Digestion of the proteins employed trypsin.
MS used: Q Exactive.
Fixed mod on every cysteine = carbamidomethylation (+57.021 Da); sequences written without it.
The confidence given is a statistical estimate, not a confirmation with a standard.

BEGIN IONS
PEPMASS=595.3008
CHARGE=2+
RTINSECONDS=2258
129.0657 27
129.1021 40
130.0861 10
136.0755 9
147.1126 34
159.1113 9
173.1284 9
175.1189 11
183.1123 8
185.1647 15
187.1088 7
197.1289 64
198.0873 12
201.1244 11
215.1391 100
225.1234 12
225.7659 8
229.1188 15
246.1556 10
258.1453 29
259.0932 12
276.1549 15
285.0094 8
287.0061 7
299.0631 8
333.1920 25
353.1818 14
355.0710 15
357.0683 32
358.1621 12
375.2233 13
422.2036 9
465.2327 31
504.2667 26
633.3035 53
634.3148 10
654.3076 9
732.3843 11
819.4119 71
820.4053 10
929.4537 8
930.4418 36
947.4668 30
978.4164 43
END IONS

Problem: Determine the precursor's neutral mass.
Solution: Computed: 1188.587 Da. Method: (m/z − 1.00728) × 2.

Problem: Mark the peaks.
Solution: 147.11 = y1 +K; 276.15 = y2 +E; 375.22 = y3 +V; 504.27 = y4 +E; 633.30 = y5 +E; 819.41 = y7 +SV; 947.47 = y8 +Q; 129.10 = y1-H2O; 130.09 = y1-NH3; 258.15 = y2-H2O; 929.45 = y8-H2O; 930.44 = y8-NH3; 465.23 = y8-H2O++; 225.12 = b2-H2O; 353.18 = b3-H2O; 215.14 = a2; 159.11 = int SV-CO; 187.11 = int SV; 201.12 = int VE-CO; 229.12 = int VE; 259.09 = int EE; 358.16 = int VEE

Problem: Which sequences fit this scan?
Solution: {"EIQSVEEVEK": "confident"}

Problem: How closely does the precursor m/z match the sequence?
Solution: The mass error is -0.3 ppm, as the calculated m/z is 595.3010.

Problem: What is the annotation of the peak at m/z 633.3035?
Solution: Ion: y5. m/z: 633.3035. Corresponds to the last 5 residues (EEVEK), charge 1+.

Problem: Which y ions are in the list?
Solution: y1, y2, y3, y4, y5, y7 and y8.